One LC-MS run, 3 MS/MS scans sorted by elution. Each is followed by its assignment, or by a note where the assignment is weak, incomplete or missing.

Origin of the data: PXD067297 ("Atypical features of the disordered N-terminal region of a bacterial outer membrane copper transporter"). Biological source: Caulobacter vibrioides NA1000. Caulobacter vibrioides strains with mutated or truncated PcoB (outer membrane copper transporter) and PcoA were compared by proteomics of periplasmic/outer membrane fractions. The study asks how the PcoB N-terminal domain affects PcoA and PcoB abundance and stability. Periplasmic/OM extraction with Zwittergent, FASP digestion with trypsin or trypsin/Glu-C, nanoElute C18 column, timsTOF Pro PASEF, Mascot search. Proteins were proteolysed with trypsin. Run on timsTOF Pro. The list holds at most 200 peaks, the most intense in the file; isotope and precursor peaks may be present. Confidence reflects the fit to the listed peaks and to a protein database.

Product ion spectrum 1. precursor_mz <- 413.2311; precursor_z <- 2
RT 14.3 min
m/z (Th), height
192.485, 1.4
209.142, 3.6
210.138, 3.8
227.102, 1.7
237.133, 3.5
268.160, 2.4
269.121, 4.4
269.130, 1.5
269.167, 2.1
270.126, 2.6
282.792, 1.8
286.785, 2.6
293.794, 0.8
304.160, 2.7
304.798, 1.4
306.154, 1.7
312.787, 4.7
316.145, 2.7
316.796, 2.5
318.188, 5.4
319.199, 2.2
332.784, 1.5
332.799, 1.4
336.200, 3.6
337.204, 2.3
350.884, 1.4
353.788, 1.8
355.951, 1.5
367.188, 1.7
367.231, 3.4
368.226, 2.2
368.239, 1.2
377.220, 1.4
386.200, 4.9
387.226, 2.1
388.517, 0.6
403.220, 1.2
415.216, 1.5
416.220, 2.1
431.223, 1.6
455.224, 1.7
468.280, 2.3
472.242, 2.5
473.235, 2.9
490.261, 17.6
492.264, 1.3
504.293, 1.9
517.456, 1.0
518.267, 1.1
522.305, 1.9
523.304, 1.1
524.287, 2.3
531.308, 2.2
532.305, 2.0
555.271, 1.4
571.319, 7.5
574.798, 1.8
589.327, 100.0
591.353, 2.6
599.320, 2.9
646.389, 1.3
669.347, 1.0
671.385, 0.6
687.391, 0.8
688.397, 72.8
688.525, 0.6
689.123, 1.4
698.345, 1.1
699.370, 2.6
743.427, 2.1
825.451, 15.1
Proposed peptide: HVATLER
Posterior probability: 70%
Could also be: none of these 30%
Peak annotations: 237.133: b2; 304.160: y2; 415.216: int ATLE; 504.293: b5-H2O; 522.305: b5; 523.304: b5 13C; 571.319: y5-H2O; 589.327: y5; 688.397: y6; 825.451: prec

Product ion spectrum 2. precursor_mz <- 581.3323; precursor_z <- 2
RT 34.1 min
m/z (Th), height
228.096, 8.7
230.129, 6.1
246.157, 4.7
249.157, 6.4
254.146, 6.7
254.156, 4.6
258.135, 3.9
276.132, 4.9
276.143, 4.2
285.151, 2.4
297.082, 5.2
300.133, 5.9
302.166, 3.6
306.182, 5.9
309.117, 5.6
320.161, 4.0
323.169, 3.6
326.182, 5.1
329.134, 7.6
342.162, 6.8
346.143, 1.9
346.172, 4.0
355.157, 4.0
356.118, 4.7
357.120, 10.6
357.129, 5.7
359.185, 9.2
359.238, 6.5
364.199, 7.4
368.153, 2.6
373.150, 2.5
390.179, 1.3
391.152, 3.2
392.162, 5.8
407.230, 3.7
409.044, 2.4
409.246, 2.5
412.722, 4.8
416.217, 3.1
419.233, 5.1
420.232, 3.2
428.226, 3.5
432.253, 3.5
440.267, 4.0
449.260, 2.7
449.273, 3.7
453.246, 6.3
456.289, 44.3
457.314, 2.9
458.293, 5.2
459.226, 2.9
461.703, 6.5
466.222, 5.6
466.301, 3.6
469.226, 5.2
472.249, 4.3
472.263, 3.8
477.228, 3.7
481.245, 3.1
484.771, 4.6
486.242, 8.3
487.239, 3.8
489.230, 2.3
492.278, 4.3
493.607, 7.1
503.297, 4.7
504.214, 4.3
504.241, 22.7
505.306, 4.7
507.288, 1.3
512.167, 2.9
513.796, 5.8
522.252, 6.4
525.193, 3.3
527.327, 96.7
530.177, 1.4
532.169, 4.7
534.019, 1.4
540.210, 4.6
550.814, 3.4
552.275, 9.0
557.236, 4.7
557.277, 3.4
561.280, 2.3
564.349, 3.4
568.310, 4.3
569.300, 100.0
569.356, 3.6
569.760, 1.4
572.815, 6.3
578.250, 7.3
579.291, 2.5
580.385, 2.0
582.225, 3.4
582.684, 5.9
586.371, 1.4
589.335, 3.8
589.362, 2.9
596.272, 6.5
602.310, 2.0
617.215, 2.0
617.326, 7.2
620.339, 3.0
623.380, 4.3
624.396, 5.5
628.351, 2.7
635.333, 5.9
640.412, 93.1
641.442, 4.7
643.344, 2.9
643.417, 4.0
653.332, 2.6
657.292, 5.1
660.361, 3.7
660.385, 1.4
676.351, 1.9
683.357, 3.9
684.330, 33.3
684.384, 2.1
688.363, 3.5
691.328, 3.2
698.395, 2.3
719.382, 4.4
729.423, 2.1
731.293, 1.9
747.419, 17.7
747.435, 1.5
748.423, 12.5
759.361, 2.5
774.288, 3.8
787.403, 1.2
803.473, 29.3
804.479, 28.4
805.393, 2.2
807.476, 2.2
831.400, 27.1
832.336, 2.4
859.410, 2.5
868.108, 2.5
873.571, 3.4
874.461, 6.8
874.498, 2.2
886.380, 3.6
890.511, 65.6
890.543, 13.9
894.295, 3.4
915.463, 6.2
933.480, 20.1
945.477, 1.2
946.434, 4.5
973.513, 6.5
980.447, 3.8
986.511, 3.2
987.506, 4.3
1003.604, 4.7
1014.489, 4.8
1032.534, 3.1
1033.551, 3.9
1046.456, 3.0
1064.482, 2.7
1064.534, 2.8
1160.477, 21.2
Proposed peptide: GTISYIAPIAR
Posterior probability: 99%
Could also be: n/a
Elemental formula: C53H88N14O15; Monoisotopic mass: 1160.6554 Da; Intensity explained: 36%; Order not shown by the fragments: G1-T2, A10-R11
Peak annotations: 246.157: y2; 254.146: b3-H2O; 359.185: b4; 359.238: y3; 456.289: y4; 504.241: b5-H2O; 522.252: b5; 527.327: y5; 572.815: prec-NH3++; 617.326: b6-H2O; 623.380: y6-NH3; 635.333: b6; 640.412: y6; 688.363: b7-H2O; 803.473: y7; 804.479: y7 13C; 890.511: y8; 1003.604: y9
Probable second peptide in the scan: VMDASAVALMR, charge 2, m/z 582.30; its peaks: 346.143: b3; 660.385: y6; 747.419: y7; 933.480: y9

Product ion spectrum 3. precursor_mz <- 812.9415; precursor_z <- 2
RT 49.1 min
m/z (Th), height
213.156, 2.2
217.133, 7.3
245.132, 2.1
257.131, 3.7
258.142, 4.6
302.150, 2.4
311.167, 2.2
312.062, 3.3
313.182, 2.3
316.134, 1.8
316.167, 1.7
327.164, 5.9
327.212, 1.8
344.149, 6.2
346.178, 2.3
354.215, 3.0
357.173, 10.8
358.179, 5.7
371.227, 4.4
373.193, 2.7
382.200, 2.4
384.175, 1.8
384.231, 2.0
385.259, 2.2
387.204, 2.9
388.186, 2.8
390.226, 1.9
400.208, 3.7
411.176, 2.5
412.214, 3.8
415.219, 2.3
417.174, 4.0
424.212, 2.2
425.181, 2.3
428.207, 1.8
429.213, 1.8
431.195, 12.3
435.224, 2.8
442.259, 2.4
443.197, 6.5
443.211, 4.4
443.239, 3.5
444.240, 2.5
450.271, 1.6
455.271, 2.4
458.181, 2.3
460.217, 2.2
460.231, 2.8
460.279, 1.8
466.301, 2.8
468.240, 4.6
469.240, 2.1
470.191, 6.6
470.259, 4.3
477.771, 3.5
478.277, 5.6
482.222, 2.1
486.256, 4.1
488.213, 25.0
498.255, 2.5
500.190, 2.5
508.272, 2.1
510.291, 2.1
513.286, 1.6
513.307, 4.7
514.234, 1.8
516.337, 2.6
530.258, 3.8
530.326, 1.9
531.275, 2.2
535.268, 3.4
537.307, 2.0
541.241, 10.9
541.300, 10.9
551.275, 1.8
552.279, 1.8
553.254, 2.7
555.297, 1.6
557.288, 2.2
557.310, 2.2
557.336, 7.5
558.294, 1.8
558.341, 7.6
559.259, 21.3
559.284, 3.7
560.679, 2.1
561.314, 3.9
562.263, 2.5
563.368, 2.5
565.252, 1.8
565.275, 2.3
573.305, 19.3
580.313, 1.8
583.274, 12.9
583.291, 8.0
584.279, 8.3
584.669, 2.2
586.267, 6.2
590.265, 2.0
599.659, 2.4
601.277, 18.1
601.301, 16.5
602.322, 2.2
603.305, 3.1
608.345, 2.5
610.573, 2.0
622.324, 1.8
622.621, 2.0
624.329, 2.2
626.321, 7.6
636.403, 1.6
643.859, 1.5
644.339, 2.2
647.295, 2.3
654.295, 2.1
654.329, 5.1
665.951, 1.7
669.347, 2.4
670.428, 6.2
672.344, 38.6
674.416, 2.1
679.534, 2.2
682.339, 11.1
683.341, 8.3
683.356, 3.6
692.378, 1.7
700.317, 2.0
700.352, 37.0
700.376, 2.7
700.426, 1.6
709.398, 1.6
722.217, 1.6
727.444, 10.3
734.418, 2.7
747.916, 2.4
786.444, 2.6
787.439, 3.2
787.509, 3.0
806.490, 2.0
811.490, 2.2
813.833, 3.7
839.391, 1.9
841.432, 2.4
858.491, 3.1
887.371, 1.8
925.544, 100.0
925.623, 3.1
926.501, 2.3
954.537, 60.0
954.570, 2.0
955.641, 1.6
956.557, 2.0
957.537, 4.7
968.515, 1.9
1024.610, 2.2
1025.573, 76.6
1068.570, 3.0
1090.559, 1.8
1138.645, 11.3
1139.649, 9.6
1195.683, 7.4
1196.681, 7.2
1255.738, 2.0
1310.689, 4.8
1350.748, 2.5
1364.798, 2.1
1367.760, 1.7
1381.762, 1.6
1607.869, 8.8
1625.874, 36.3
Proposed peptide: TGVLDDVPTGLPALTR
Posterior probability: 99%
Could also be: n/a
Elemental formula: C71H121N19O24; Monoisotopic mass: 1623.8832 Da; Intensity explained: 26%; Order not shown by the fragments: T1-V3, P8-T9, A13-R16
Peak annotations: 258.142: b3; 371.227: b4; 443.211: int VLDD; 460.279: y4; 468.240: b5-H2O; 469.240: b5-H2O 13C; 486.256: b5; 557.336: y5; 561.314: y11-H2O++; 583.274: b6-H2O; 584.279: b6-H2O 13C; 601.277: b6; 670.428: y6; 682.339: b7-H2O; 683.341: b7-H2O 13C; 700.352: b7; 727.444: y7; 925.544: y9; 1024.610: y10; 1068.570: b11; 1350.748: y13-NH3; 1367.760: y13